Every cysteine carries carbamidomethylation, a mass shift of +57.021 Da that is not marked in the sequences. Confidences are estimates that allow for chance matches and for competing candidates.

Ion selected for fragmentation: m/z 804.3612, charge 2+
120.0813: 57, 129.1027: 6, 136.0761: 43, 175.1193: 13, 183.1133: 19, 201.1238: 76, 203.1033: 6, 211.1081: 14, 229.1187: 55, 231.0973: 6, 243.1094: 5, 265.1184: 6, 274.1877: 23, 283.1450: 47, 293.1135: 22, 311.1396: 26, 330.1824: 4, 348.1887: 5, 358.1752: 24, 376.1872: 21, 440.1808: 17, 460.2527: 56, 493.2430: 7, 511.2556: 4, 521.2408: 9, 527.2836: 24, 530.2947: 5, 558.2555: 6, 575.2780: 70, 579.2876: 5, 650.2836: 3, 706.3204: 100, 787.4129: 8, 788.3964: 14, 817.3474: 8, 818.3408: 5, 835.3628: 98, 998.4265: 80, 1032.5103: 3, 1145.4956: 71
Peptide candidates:
#1 TETGDGDDEIIDLSK	35%
Neutral mass: 1606.708 Da
Labelled peaks:
120.0813: 57 "none", 129.1027: 6 "y1-H2O", 136.0761: 43 "none", 175.1193: 13 "none", 183.1133: 19 "none", 201.1238: 76 "none", 203.1033: 6 "a2", 211.1081: 14 "none", 229.1187: 55 "none", 231.0973: 6 "b2", 243.1094: 5 "none", 265.1184: 6 "none", 274.1877: 23 "none", 283.1450: 47 "none", 293.1135: 22 "none", 311.1396: 26 "none", 330.1824: 4 "none", 348.1887: 5 "none", 358.1752: 24 "none", 376.1872: 21 "none", 440.1808: 17 "none", 460.2527: 56 "none", 493.2430: 7 "none", 511.2556: 4 "none", 521.2408: 9 "none", 527.2836: 24 "none", 530.2947: 5 "none", 558.2555: 6 "none", 575.2780: 70 "none", 579.2876: 5 "none", 650.2836: 3 "none", 706.3204: 100 "none", 787.4129: 8 "none", 788.3964: 14 "none", 817.3474: 8 "none", 818.3408: 5 "none", 835.3628: 98 "none", 998.4265: 80 "none", 1032.5103: 3 "none", 1145.4956: 71 "none"

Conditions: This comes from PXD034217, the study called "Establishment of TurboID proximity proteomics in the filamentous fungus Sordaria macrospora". Source species: Sordaria macrospora. Sample details: material: mycelium; medium: Sordaria Westergaard's medium with 50 nM biotin and 40 mg/L arginine; time: 4 days growth; treatment: biotin boost 10 µM, 30 min; extract: biotin affinity purification (Strep-Tactin). The proteins had been digested by trypsin. The instrument used was Q Exactive HF. These are deconvoluted peaks, so an ion of higher charge, the precursor included, can appear at its 1+ m/z.